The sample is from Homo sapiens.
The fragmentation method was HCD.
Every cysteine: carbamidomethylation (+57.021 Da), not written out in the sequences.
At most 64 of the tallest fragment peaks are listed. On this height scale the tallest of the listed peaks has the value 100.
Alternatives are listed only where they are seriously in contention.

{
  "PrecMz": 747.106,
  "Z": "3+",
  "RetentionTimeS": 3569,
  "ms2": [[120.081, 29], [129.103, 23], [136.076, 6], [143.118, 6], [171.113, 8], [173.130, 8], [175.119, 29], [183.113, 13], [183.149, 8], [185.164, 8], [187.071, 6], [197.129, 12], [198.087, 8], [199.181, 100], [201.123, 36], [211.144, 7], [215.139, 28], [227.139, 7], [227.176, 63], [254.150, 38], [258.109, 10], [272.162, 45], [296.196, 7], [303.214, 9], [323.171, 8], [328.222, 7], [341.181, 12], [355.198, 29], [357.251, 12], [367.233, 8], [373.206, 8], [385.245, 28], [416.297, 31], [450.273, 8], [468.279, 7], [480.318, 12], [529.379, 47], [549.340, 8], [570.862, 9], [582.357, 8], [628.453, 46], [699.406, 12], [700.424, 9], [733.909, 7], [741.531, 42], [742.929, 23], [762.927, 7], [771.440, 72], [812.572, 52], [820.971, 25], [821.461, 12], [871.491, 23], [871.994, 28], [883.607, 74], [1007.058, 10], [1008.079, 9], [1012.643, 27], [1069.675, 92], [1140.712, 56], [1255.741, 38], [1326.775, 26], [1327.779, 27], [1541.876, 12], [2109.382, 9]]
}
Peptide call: ILTGLTVGSAADAGEAALVLLKR - very strong, 99%
Elemental formula: C99H175N27O31 | Matched intensity: 85% | Protein: Ribokinase (RBKS, Q9H477) | Stretches of unproven order: none
Peak labels: 199.181 [a2]; 1069.675 [y10]; 883.607 [y8]; 771.440 [y16^2]; 227.176 [b2]; 1140.712 [y11]; 812.572 [y7]; 529.379 [y4]; 628.453 [y5]; 272.162 [int. LTG]; 741.531 [y6]; 254.150 [int. LTG-18]; 1255.741 [y12]; 201.123 [int. TV]; 416.297 [y3]; 175.119 [y1]; 215.139 [int. LT]; 385.245 [b4]; 871.994 [y18^2 M+1]; 1012.643 [y9]; 1327.779 [y13 M+1]; 1326.775 [y13]; 820.971 [y17^2]; 871.491 [y18^2]; 742.929 [y15^2]; 183.113 [int. TV-18]; 357.251 [a4]; 699.406 [y14^2]; 197.129 [int. LT-18]; 1541.876 [y16]; 480.318 [b5-18]; 1007.058 [y21^2]; 258.109 [int. AAD]; 570.862 [y11^2]; 303.214 [y2]; 367.233 [b4-18]; 171.113 [int. GL]; 373.206 [int. TGLT]; 173.130 [int. TV-28]; 762.927 [y16-17^2]; 328.222 [b3]; 733.909 [y15-18^2]; 187.071 [int. AD]; 143.118 [int. GL-28]